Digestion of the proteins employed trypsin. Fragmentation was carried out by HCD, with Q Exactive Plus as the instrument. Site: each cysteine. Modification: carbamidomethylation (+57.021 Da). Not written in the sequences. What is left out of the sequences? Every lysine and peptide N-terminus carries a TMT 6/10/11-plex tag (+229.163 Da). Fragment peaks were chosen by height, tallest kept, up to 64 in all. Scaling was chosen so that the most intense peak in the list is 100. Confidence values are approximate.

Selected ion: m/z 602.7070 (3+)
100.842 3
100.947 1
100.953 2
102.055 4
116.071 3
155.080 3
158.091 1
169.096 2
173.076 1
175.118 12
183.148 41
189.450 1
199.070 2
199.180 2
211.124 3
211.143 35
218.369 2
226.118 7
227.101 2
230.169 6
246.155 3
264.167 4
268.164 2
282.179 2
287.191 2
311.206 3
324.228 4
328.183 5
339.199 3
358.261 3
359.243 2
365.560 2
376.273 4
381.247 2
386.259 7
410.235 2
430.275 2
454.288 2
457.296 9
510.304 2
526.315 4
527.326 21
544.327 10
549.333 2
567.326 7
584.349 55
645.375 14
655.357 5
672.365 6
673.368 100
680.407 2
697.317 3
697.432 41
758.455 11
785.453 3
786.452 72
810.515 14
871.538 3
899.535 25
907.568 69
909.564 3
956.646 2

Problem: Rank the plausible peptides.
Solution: GVASELLPLIGPALAR [0.99]

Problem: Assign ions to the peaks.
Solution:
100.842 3 none
100.947 1 none
100.953 2 none
102.055 4 immonium E
116.071 3 none
155.080 3 int GP
158.091 1 y1-NH3
169.096 2 int PA
173.076 1 none
175.118 12 y1
183.148 41 int LP-CO
189.450 1 none
199.070 2 none
199.180 2 none
211.124 3 none
211.143 35 int LP
218.369 2 none
226.118 7 int GPA
227.101 2 none
230.169 6 intact tag
246.155 3 y2
264.167 4 y5++
268.164 2 int IGP
282.179 2 int PAL
287.191 2 b1
311.206 3 none
324.228 4 int LLP
328.183 5 none
339.199 3 int IGPA
358.261 3 a2
359.243 2 none
365.560 2 none
376.273 4 none
381.247 2 int PLIG
386.259 7 b2
410.235 2 none
430.275 2 y4
454.288 2 y9++
457.296 9 b3
510.304 2 y5-NH3
526.315 4 b4-H2O
527.326 21 y5
544.327 10 b4
549.333 2 int PLIGPA
567.326 7 y6-NH3
584.349 55 y6
645.375 14 a5
655.357 5 b5-H2O
672.365 6 none
673.368 100 b5
680.407 2 y7-NH3
697.317 3 none
697.432 41 y7
758.455 11 a6
785.453 3 none
786.452 72 b6
810.515 14 y8
871.538 3 a7
899.535 25 b7
907.568 69 y9
909.564 3 none
956.646 2 none

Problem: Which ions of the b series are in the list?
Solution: b1, b2, b3, b4, b5, b6 and b7.

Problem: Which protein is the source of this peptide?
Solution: Importin 4 (IPO4, A0A8V0XBM8), residues 887 to 902.

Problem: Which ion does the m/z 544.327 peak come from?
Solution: The ion b4 accounts for m/z 544.327: the first 4 residues (GVAS), charge 1+.